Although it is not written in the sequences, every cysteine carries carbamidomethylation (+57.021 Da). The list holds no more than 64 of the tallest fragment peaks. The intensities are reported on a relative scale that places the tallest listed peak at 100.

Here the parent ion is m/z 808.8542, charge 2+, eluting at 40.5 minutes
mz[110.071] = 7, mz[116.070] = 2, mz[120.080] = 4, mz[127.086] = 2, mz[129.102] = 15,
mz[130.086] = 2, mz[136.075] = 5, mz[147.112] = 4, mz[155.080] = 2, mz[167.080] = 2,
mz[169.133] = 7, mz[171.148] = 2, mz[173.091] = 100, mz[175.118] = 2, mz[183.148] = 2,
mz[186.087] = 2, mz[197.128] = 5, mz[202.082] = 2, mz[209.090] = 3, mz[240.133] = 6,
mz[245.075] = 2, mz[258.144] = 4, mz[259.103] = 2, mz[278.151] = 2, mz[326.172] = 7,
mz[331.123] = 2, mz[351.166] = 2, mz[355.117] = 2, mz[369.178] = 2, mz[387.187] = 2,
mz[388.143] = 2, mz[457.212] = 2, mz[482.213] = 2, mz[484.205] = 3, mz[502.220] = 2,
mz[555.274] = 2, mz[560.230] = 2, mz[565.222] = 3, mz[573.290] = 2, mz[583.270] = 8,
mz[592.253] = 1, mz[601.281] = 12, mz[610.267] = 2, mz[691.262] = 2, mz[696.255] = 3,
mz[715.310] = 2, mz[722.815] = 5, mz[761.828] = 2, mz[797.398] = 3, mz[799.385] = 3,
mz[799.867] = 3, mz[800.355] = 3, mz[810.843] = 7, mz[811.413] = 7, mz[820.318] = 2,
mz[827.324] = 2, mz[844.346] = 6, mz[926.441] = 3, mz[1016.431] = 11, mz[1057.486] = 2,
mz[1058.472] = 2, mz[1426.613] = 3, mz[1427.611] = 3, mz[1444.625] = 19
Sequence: EKEDVPVEMSNGEPG - 99%
PTMs: none; Bond coverage: 8 of 14; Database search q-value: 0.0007; Organism: Homo sapiens; Neutral mass: 1615.694 Da; Termini: one end was not made by the enzyme; Stretches of unproven order: E1-K2, P6-V7, S10-E13, P14-G15
Annotation:
ion	m/z
y2	173.09
b13	1444.63
b5	601.28
y10	1016.43
b5-H2O	583.27
int(VP-CO)	169.13
int(PVE)	326.17
b2-H2O	240.13
int(VP)	197.13
b13^2	722.82
b2	258.14
b13-NH3	1427.61
b7	797.40
b8	926.44
b13-H2O	1426.61
b4-H2O	484.21
b9	1057.49
int(ED)	245.08
int(PVEM)	457.21
int(SN)	202.08
b4	502.22
y2-H2O	155.08
b3	387.19
b3-H2O	369.18
a5	573.29
y6	560.23
int(SNGE)	388.14
int(SNG)	259.10
y8	820.32
y7	691.26

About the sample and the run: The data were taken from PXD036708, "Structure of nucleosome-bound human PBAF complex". Source organism: Homo sapiens. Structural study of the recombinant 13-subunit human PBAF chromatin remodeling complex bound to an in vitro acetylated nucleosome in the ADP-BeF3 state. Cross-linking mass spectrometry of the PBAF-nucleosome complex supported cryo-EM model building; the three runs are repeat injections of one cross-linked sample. Experimental condition: strain: Expi293F; material: purified recombinant PBAF complex bound to acetylated nucleosome; treatment: DSS cross-linking with ADP-BeF3. Enzymatic digestion was performed using trypsin. Spectra from Q Exactive, fragmentation method HCD.